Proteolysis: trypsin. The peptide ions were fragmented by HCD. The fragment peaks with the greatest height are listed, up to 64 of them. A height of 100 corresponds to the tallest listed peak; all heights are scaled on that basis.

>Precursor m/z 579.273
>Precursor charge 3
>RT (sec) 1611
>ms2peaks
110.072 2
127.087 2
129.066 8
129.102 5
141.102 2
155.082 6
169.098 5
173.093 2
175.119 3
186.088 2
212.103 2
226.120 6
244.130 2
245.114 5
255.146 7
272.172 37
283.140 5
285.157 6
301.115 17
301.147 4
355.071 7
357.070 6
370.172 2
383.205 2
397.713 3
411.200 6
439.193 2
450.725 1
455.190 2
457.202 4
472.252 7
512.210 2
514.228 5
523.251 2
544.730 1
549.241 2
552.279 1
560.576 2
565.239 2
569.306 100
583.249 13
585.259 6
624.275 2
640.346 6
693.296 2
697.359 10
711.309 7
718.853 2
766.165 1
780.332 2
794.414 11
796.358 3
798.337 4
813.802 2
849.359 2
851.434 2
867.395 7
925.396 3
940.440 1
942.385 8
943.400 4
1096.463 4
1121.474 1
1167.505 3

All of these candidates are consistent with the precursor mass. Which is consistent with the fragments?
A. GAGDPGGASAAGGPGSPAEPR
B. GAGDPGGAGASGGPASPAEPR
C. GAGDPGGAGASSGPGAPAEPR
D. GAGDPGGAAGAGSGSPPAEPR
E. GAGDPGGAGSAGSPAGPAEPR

Option C: GAGDPGGAGASSGPGAPAEPR.

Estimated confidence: confident, 99%
Ions assigned:
| m/z | ion |
|---|---|
| 127.087 | int. PG-CO |
| 129.066 | b2 |
| 141.102 | int. AP-CO |
| 155.082 | int. PG |
| 169.098 | int. AP |
| 175.119 | y1 |
| 186.088 | b3 |
| 212.103 | int. PGG |
| 226.120 | int. PGA |
| 255.146 | y2-NH3 |
| 272.172 | y2 |
| 283.140 | int. PGGA |
| 285.157 | y5++ |
| 301.115 | b4 |
| 383.205 | y3-H2O |
| 397.713 | y8++ |
| 411.200 | int. PGGAGA |
| 455.190 | b6 |
| 472.252 | y4 |
| 512.210 | b7 |
| 523.251 | int. PGAPAE |
| 552.279 | y5-NH3 |
| 565.239 | b8-H2O |
| 569.306 | y5 |
| 583.249 | b8 |
| 640.346 | y6 |
| 693.296 | b10-H2O |
| 697.359 | y7 |
| 711.309 | b10 |
| 780.332 | b11-H2O |
| 794.414 | y8 |
| 798.337 | b11 |
| 851.434 | y9 |
| 942.385 | b13 |
| 1096.463 | b15 |
| 1167.505 | b16 |